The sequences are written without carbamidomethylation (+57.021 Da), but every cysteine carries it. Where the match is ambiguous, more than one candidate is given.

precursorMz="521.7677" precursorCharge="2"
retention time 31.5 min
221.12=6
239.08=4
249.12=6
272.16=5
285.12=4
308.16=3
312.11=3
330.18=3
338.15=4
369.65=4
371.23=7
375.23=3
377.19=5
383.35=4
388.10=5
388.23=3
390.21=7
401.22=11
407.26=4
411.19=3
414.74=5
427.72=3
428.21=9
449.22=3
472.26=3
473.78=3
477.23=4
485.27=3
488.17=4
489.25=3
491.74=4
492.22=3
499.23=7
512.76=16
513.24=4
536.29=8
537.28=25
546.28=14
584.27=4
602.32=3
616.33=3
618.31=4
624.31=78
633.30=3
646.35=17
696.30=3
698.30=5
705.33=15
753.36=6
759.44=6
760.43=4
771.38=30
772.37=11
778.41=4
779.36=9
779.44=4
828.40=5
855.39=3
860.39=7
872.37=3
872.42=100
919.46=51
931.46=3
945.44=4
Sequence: AVTFSFTNR
Probability: 99%
Not ruled out: none
Theoretical neutral mass: 1041.5243 Da
Error: -3.4 ppm
Share of listed intensity explained: 47%
Cleavages seen: 5 of 8
Organism: Caulobacter vibrioides
Cleavage: one end was not made by the enzyme
Order not shown by the fragments: A1-V2, T7-R9
Peak identities: 390.21 (y3 +TNR), 537.28 (y4 +F), 624.31 (y5 +S), 771.38 (y6 +F), 872.42 (y7 +T), 272.16 (b3 +AVT), 753.36 (y6-H2O), 377.19 (y6-H2O++), 855.39 (y7-NH3), 512.76 (precursor-H2O++), 249.12 (TF internal)

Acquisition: Taxonomy: Caulobacter vibrioides NA1000. Sample details: strain: NA1000; medium: PYE. The proteins underwent trypsin digestion. The data come from timsTOF Pro.